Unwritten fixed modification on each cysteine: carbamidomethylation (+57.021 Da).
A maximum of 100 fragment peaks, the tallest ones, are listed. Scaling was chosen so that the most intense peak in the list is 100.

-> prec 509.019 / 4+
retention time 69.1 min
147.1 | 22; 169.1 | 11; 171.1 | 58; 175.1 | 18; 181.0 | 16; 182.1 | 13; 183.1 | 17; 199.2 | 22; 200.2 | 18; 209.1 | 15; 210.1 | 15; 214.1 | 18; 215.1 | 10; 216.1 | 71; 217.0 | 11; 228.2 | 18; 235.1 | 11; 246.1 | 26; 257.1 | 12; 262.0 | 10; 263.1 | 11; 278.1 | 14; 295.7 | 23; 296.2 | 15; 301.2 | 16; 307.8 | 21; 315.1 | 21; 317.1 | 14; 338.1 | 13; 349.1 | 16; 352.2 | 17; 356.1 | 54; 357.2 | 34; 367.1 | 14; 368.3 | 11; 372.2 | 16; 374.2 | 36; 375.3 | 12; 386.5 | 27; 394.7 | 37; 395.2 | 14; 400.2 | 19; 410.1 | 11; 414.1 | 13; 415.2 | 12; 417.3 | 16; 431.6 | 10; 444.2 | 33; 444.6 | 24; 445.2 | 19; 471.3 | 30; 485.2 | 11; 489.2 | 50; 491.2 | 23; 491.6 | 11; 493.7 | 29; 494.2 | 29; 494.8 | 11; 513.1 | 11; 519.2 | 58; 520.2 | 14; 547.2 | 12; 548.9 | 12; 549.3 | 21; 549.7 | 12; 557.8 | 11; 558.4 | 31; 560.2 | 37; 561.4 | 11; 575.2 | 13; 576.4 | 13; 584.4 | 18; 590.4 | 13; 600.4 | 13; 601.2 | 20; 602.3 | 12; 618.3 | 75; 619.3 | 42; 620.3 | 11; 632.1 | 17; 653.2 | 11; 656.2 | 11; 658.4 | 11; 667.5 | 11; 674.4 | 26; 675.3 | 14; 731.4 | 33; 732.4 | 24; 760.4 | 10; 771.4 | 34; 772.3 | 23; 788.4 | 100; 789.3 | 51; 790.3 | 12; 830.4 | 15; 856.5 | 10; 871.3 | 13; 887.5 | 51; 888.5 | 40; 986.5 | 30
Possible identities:
1. FAHYVITSQVVNNADKAR: very strong
PTMs: none | Monoisotopic mass: 2032.0490 Da | Bonds covered: 14 of 17 | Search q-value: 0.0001 | From protein: Inter-alpha-trypsin inhibitor heavy chain H1 (Itih1, Q61702) | Species: Mus musculus
Fragment ions: 175.1 [y1], 246.1 [y2], 374.2 [y3], 489.2 [y4], 560.2 [y5], 674.4 [y6], 788.4 [y7], 394.7 [y7++], 887.5 [y8], 444.2 [y8++], 986.5 [y9], 493.7 [y9++], 557.8 [y10++], 356.1 [b3], 519.2 [b4], 618.3 [b5], 731.4 [b6], 228.2 [y2-H2O], 471.3 [y4-H2O], 771.4 [y7-NH3], 830.4 [b15++ or y15-H2O++], 375.3 [y3 isotope], 520.2 [b4 isotope], 675.3 [y6 isotope], 789.3 [y7 isotope]

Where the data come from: Derived from Mus musculus. Cleavage enzyme: trypsin. Low-resolution MS/MS; allow 0.5 m/z on fragment masses.